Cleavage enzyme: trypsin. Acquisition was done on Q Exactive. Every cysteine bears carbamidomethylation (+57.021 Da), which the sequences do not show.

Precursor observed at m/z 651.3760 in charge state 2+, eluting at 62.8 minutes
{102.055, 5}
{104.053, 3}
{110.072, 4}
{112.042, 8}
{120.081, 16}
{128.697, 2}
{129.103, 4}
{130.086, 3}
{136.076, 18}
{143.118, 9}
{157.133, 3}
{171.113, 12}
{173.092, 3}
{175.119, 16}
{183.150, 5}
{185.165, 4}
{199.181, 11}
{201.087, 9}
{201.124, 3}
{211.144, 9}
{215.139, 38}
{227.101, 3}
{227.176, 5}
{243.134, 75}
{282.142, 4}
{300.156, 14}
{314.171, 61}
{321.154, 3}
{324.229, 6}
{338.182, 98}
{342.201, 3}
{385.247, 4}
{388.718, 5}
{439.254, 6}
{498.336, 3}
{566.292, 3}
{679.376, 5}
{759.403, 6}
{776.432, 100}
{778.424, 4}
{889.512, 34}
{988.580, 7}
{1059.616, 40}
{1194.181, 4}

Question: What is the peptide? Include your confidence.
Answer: IEAVLPLLDYR (confidence 99%)

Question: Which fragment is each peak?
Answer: 175.119 (y1), 338.182 (y2), 566.292 (y4), 679.376 (y5), 776.432 (y6), 388.718 (y6²⁺), 889.512 (y7), 988.580 (y8), 1059.616 (y9), 243.134 (b2), 314.171 (b3), 321.154 (y2-NH3), 759.403 (y6-NH3), 215.139 (a2), 143.118 (int. AV-CO), 171.113 (int. AV), 173.092 (int. EA-CO), 183.150 (int. LP-CO), 199.181 (int. LL-CO), 201.087 (int. EA), 211.144 (int. LP), 227.176 (int. LL), 300.156 (int. EAV), 324.229 (int. LPL), 342.201 (int. LLD), 439.254 (int. PLLD), 102.055 (immonium E), 136.076 (immonium Y)